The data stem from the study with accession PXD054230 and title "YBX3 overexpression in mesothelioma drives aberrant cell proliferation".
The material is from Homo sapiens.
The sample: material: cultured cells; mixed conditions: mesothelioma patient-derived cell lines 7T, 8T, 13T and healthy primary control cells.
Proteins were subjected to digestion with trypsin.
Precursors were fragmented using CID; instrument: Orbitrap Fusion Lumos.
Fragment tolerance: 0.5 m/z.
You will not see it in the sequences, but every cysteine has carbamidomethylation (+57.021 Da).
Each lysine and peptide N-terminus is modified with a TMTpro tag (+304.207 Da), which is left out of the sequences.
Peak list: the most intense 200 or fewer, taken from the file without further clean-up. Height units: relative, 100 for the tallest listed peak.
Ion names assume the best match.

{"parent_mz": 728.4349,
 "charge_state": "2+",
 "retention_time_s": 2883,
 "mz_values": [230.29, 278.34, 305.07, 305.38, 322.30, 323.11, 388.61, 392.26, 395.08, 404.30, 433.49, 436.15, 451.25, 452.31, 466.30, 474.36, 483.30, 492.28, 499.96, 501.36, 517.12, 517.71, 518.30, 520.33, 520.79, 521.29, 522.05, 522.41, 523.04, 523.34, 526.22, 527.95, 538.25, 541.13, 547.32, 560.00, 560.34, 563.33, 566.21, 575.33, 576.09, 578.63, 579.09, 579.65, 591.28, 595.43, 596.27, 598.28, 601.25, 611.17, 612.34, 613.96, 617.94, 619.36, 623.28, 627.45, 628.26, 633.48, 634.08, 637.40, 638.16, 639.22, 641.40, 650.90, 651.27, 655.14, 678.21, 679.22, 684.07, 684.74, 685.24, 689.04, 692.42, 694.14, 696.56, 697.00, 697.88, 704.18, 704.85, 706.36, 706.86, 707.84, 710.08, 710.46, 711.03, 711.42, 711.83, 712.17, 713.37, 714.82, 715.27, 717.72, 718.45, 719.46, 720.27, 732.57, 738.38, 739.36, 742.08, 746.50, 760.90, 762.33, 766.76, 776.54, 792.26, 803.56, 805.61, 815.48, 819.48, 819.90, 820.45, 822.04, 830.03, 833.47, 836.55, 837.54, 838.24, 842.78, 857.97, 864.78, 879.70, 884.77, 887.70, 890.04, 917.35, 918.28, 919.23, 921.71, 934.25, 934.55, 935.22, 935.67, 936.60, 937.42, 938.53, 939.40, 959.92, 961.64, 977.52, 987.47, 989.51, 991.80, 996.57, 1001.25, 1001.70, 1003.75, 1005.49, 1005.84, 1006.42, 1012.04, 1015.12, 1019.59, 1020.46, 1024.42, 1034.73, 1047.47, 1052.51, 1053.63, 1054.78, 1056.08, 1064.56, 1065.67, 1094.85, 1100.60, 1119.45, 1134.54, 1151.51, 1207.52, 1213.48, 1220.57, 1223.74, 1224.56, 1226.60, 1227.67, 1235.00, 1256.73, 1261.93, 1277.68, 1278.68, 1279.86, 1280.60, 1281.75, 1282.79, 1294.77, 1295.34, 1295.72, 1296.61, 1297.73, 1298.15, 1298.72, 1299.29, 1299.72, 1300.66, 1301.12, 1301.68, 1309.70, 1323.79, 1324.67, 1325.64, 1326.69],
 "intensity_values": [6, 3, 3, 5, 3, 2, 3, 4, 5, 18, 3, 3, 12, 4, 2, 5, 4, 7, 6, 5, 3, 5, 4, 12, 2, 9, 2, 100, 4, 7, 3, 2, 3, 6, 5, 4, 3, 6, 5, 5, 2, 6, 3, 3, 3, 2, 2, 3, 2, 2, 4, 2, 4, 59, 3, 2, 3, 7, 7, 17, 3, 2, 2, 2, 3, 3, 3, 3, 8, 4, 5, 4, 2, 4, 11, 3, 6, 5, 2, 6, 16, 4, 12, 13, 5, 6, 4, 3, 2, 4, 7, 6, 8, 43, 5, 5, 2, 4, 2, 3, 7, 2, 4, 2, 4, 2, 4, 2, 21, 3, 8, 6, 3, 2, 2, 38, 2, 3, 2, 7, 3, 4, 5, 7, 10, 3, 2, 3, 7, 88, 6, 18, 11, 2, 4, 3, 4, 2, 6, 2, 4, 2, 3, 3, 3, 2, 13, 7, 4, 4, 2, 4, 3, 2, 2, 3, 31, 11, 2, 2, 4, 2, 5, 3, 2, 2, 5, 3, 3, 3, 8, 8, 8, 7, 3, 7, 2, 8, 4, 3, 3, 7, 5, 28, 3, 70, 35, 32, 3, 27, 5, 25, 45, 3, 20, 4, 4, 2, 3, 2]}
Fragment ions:
451.25 → y1 +K
522.41 → y2 +A
637.40 → y3 +N[Deamidated]
837.54 → y5 +IS
936.60 → y6 +V
392.26 → b1 +S
520.33 → b2 +Q
619.36 → b3 +V
732.57 → b4 +I
819.48 → b5 +S
934.55 → b6 +N[Deamidated]
1005.49 → b7 +A
492.28 → a2
719.46 → precursor-18^2+
452.31 → y1 13C
937.42 → y6 13C
Best hit: SQVISN[Deamidated]AK
Confidence: 0.99
Modified residues: deamidation on N6
Chemical formula: C51[13C]14H112N12[15N]4O20
Mass error: -2.6 ppm
Matched intensity: 29%
Cleavages seen: 7 of 7
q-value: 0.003
Protein's organism: Homo sapiens
Measured neutral mass: 1454.855 Da